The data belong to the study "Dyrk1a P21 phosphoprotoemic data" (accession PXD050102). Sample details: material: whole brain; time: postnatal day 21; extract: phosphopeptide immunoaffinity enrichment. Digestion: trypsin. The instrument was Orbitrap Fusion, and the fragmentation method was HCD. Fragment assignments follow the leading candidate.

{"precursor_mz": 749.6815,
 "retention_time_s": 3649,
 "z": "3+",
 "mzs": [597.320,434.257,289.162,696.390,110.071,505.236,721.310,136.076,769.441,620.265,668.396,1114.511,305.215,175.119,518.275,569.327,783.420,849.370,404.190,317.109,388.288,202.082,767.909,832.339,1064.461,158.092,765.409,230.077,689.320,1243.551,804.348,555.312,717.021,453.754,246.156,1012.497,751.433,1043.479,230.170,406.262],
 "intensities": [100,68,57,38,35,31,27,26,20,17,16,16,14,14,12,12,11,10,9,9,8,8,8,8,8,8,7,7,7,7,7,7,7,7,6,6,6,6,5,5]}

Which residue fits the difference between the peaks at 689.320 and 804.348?
Delta = 115.028; match: aspartate (D) (residue mass 115.027).

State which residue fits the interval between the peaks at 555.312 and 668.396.
A residue mass of 113.084, that of leucine or isoleucine (L/I), matches the observed gap of 113.084.

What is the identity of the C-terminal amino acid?
Arginine (R)

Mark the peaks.
110.071 [H immonium], 136.076 [Y immonium], 158.092 [y1-17], 175.119 [y1], 246.156 [y2], 305.215 [cleaved tag], 453.754 [b5^2], 518.275 [b6^2], 555.312 [b2], 668.396 [b3], 689.320 [y6], 717.021 [p-98^3], 751.433 [b4-18], 769.441 [b4], 804.348 [y7], 1043.479 [y10-98], 1114.511 [y11-98], 1243.551 [y12-98]

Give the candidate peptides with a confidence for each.
[TMTpro]-SYLTHEAS[Phospho]GLDEQGEAR - 0.99

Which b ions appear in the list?
b2, b3, b4, b5 and b6.